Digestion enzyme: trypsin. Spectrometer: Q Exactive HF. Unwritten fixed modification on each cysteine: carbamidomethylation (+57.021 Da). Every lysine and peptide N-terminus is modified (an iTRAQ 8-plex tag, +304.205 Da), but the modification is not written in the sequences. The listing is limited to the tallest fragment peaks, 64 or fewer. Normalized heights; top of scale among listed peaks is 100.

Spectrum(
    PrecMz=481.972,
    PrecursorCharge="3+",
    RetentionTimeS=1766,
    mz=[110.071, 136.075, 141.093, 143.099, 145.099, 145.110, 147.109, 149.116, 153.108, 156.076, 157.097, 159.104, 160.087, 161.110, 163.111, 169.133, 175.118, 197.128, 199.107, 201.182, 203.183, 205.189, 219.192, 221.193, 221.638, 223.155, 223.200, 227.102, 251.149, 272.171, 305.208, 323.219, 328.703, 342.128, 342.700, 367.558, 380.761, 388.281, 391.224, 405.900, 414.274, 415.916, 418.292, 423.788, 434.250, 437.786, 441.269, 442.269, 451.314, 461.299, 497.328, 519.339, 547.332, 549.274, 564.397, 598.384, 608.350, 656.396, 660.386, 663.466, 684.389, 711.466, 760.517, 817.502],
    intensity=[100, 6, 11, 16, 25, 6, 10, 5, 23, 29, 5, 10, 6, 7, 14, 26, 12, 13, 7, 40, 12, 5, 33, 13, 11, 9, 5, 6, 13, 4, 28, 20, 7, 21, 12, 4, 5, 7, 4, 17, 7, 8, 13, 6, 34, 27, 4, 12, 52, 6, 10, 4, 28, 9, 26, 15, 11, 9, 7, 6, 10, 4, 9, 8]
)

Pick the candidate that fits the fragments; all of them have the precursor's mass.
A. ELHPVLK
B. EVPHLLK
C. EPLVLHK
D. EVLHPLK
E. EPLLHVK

A, that is, ELHPVLK. Matched b and y ion counts: 10 for A, 3 for B, 2 for C, 3 for D and 2 for E.

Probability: 90%
Peak annotations:
451.314  y1 +K
564.397  y2 +L
663.466  y3 +V
760.517  y4 +P
380.761  y4 2+
434.250  b1 +E
547.332  b2 +L
684.389  b3 +H
342.700  b3 2+
391.224  b4 2+ +P
519.339  a2
656.396  a3
110.071  imm(H)
305.208  intact tag